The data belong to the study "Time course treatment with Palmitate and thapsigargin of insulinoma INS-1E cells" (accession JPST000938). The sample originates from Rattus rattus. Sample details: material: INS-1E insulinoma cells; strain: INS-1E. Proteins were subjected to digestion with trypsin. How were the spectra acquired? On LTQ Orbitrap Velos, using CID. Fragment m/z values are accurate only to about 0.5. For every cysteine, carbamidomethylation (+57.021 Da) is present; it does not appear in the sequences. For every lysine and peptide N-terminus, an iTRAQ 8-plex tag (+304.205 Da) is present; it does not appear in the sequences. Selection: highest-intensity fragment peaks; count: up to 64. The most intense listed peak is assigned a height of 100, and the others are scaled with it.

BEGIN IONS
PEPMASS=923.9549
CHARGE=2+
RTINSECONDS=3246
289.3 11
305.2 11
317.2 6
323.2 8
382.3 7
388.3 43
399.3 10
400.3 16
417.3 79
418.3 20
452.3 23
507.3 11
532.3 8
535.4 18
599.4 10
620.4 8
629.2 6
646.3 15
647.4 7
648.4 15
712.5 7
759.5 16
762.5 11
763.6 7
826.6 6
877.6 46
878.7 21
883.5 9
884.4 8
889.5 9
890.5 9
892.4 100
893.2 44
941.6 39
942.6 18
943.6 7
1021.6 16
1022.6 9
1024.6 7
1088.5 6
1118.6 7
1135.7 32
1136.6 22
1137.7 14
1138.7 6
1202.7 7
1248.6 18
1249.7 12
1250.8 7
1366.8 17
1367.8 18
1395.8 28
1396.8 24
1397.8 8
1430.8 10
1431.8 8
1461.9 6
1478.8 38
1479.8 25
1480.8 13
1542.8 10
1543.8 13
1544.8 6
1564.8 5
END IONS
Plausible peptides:
  M(+15.99)FLNDFLNDQNR, 0.99
Calculated monoisotopic mass: 1845.8986 Da
Error: -1.8 ppm
Intensity explained: 44%
Bond coverage: 10 of 11
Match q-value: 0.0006
Observed mass: 1845.895 Da
Order not shown by the fragments: N11-R12
Peak assignments: 289.3 -> y2, 399.3 -> y3-H2O, 400.3 -> y3-NH3, 417.3 -> y3, 418.3 -> y3 13C, 452.3 -> b1, 532.3 -> y4, 599.4 -> b2, 646.3 -> y5, 647.4 -> y5 13C, 712.5 -> b3, 759.5 -> y6, 826.6 -> b4, 889.5 -> y7-NH3, 941.6 -> b5, 942.6 -> b5 13C, 1021.6 -> y8, 1022.6 -> y8 13C, 1118.6 -> y9-NH3, 1135.7 -> y9, 1136.6 -> y9 13C, 1248.6 -> y10, 1249.7 -> y10 13C, 1395.8 -> y11, 1396.8 -> y11 13C, 1430.8 -> b9, 1431.8 -> b9 13C